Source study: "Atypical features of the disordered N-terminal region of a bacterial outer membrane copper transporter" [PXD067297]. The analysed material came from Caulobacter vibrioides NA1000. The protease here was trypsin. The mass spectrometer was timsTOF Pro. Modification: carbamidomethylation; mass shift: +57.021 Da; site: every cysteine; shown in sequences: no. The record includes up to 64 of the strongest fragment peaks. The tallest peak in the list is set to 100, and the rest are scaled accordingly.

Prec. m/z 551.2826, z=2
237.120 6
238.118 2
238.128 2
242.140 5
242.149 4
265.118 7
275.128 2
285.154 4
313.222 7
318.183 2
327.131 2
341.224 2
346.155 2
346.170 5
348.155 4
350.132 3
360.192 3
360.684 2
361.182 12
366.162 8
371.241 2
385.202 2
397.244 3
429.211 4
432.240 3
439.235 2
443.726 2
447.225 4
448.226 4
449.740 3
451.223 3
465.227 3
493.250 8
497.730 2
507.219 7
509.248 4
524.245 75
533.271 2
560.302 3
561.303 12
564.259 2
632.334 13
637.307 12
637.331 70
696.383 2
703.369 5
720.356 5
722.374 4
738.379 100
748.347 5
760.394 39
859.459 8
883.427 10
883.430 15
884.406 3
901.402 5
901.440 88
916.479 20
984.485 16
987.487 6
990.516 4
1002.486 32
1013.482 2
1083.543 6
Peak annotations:
361.182,y3
524.245,y4
637.331,y5
738.379,y6
901.440,y7
451.223,y7++
1002.486,y8
507.219,y4-NH3
360.684,y6-H2O++
883.430,y7-H2O
884.406,y7-NH3
984.485,y8-H2O
447.225,b4-H2O
560.302,b5-H2O
237.120,internal TY-CO
265.118,internal TY
348.155,internal TYT-H2O
350.132,internal YAD
366.162,internal TYT
Rank 1: VTYTLYADR
ID confidence: very high, 99%
Lower-ranked matches: none close
Molecular formula: C50H76N12O16
Precursor mass error: +0.4 ppm
Share of listed intensity explained: 65%
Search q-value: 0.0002
Protein: M61 glycyl aminopeptidase (CCNA_02622, A0A0H3CCL1)
Residues: 113-121
Organism: Caulobacter vibrioides
Neutral mass: 1100.551 Da
Order not shown by the fragments: A7-R9
Apparently also in the isolation window: IAGVGAASDALR [z=2] - b3 242.149, y6 632.334, y7 703.369, y8 760.394, y9 859.459, y10 916.479